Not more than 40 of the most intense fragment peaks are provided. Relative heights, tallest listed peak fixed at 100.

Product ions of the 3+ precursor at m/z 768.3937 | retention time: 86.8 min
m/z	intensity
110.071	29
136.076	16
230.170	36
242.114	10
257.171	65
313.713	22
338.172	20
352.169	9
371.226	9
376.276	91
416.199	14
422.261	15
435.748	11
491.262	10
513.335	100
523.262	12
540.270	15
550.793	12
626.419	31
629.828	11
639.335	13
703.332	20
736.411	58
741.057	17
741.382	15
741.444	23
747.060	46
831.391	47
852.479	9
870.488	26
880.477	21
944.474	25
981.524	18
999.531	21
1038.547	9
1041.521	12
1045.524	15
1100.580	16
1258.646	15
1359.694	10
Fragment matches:
110.071 imm(H)
136.076 imm(Y)
230.170 whole tag
257.171 y2^2
313.713 y3^2
371.226 y4^2
376.276 y1
435.748 y5^2
491.262 y6-18^2
513.335 y2
540.270 b2
550.793 y7^2
626.419 y3
629.828 y9^2
639.335 b3-64
703.332 b3
741.444 y4
747.060 prec-64^3
831.391 b4
852.479 y5-18
870.488 y5
880.477 b5-64
944.474 b5
981.524 y6-18
999.531 y6
1038.547 b7-64
1045.524 b6
1100.580 y7
1258.646 y9
1359.694 y10
Best match: [TMT6plex]-M[Oxidation]YYQLTGTTEEDLHK[TMT6plex]
Probability: 0.99
Also possible: -
Chemical formula: C96[13C]8H161N21[15N]2O33S
Monoisotopic mass: 2302.1557 Da
Precursor error: +1.6 ppm
Source protein: Trigger factor (tig, A0AAP8LX14)
Location: 334-348

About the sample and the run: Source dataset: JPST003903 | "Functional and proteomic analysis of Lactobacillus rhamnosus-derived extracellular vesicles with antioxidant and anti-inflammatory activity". organism=Lacticaseibacillus rhamnosus. Sample details: strain: BS-Pro-8 (KCTC 15876BP); material: bacterial vesicles (extracellular vesicles and cell-derived vesicles, pooled); method: TMT 6-plex, nano-LC C18, Orbitrap Exploris 480; tmt channels: extracellular vesicles and cell-derived vesicles. The proteins underwent trypsin digestion. Precursors were fragmented using HCD.